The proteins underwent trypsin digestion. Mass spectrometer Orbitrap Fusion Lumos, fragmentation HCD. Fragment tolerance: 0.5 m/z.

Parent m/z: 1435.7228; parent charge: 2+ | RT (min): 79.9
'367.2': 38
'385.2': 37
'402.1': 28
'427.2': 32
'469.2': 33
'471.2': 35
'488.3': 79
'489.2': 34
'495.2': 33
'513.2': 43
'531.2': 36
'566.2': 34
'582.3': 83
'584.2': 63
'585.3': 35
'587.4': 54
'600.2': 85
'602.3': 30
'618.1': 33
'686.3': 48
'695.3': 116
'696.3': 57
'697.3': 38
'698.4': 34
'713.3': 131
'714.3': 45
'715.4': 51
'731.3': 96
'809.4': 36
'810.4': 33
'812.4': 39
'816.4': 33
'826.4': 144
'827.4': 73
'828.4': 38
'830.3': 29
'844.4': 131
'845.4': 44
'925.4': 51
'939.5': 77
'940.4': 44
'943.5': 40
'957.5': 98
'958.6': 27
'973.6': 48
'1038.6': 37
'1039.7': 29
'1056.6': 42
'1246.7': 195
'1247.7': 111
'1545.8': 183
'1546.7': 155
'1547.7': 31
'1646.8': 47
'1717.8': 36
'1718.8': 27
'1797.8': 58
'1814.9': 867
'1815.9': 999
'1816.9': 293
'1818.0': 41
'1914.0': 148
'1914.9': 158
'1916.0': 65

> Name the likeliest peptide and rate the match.
EDGTQSLIIVPATPSDSGEWTVVAQNR, probable

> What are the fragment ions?
b4-H2O at 385.2; y4-NH3 at 471.2; y4 at 488.3; y4 iso1 at 489.2; b5-H2O at 513.2; b5 at 531.2; y5 at 587.4; b6-H2O at 600.2; b6 at 618.1; y6 at 686.3; b7-H2O at 713.3; b7 at 731.3; a8 at 816.4; b8-H2O at 826.4; b8 at 844.4; b8 iso1 at 845.4; b9-H2O at 939.5; b9 at 957.5; b9 iso1 at 958.6; y8 at 973.6; b10-H2O at 1038.6; b10 at 1056.6; y11 at 1246.7; y11 iso1 at 1247.7; y14 at 1545.8; y14 iso1 at 1546.7; y15 at 1646.8; y16 at 1717.8; y16 iso1 at 1718.8; y17-NH3 at 1797.8; y17 at 1814.9; y17 iso1 at 1815.9; y18 at 1914.0; y18 iso1 at 1914.9

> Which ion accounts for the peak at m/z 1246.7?
m/z: 1246.7 | Ion: y11 | Description: the last 11 residues (SGEWTVVAQNR), charge 1+